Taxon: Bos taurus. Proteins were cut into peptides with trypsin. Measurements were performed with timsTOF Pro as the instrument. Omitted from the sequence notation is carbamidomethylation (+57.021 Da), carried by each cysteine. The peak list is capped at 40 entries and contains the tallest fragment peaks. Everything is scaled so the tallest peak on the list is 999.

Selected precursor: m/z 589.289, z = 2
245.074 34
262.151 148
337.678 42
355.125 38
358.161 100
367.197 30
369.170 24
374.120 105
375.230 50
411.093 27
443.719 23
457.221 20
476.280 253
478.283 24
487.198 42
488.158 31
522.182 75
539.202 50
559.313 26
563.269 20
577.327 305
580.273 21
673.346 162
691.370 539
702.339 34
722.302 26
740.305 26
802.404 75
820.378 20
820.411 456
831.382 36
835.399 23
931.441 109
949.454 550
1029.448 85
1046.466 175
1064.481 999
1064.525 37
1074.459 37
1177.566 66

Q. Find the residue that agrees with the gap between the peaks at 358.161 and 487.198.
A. Delta = 129.037; match: glutamate (E) (residue mass 129.043).

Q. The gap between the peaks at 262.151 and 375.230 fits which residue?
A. A residue mass of 113.084, that of leucine or isoleucine (L/I), matches the observed gap of 113.079.

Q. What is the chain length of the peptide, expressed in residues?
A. 10 residues.

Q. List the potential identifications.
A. IDEENTTISR, probability 0.99

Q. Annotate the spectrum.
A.
ion	m/z
y2	262.151
y3	375.230
y4	476.280
y5	577.327
y6	691.370
y7	820.411
y8	949.454
y9	1064.481
b3	358.161
b4	487.198
y5-H2O	559.313
y6-NH3++	337.678
y7-H2O	802.404
y8-H2O	931.441
y9-H2O	1046.466
precursor	1177.566
int DE	245.074
int DEE	374.120
int DEEN	488.158